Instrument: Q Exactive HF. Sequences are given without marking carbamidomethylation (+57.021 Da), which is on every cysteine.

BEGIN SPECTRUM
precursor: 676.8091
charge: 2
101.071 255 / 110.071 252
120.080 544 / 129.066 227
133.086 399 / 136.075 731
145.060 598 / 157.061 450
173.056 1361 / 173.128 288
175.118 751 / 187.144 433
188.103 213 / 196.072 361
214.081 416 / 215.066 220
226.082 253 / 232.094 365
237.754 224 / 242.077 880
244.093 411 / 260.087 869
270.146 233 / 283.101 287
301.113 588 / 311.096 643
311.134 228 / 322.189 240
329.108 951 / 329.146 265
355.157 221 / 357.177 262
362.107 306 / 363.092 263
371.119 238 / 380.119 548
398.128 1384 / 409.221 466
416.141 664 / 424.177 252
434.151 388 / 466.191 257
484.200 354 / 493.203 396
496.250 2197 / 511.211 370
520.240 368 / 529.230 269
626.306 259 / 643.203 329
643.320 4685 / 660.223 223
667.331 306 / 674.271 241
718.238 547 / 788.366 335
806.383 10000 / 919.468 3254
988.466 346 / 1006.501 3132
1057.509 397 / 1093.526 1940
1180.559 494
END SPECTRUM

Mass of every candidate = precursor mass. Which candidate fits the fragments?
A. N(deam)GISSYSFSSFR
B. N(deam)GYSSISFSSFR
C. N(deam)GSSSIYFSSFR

Option C, N(deam)GSSSIYFSSFR.

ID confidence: firm
Peak labels:
m/z 120.080: F immonium
m/z 136.075: Y immonium
m/z 145.060: a2
m/z 173.056: b2
m/z 175.118: y1
m/z 232.094: a3
m/z 242.077: b3-H2O
m/z 260.087: b3
m/z 311.134: internal YF
m/z 322.189: y2
m/z 329.108: b4-H2O
m/z 409.221: y3
m/z 416.141: b5-H2O
m/z 434.151: b5
m/z 496.250: y4
m/z 529.230: b6-H2O
m/z 643.320: y5
m/z 788.366: y6-H2O
m/z 806.383: y6
m/z 919.468: y7
m/z 1006.501: y8
m/z 1093.526: y9
m/z 1180.559: y10